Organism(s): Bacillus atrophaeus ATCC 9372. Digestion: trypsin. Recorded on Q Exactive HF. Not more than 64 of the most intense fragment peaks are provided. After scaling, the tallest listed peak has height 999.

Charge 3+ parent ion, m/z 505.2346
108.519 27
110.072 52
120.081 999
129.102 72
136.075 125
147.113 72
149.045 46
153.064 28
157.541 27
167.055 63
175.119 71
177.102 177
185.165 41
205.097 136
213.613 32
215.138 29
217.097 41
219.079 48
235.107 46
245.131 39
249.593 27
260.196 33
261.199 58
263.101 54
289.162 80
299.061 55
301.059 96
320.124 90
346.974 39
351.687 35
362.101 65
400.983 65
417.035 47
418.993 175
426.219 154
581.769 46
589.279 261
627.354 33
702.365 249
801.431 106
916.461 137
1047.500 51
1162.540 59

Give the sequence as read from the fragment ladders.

The 3+ precursor ion, m/z 505.2346, has neutral mass 1512.682 Da.

y ions: C-terminus first, starting mass water plus a proton (19.018):
y1 175.119: +156.101 = R
y2 289.162: +114.043 = N
y3 426.219: +137.057 = H
y4 589.279: +163.060 = Y
y5 702.365: +113.086 = L/I
y6 801.431: +99.066 = V
y7 916.461: +115.030 = D
y8 1047.500: +131.039 = M
y9 1162.540: +115.040 = D
From the last y ion to the whole peptide (MH+): 351.15 = an unread stretch

Partial sequence: [gap 351.15]DMDVLYHNR. I and L are not distinguished.

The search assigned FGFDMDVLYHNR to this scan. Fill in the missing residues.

351.15: FGF, 351.158 by calculation
Peptide mass: 1512.682 Da (calculated).

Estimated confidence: 99%
Fragment annotation: immonium H (110.072), immonium F (120.081), immonium Y (136.075), y1 (175.119), a2 (177.102), b2 (205.097), y3(2+) (213.613), internal FD-28 (235.107), internal FD (263.101), y2 (289.162), internal GFD (320.124), y5(2+) (351.687), internal DMD (362.101), y3 (426.219), y9(2+) (581.769), y4 (589.279), y5 (702.365), y6 (801.431), y7 (916.461), y8 (1047.500), y9 (1162.540)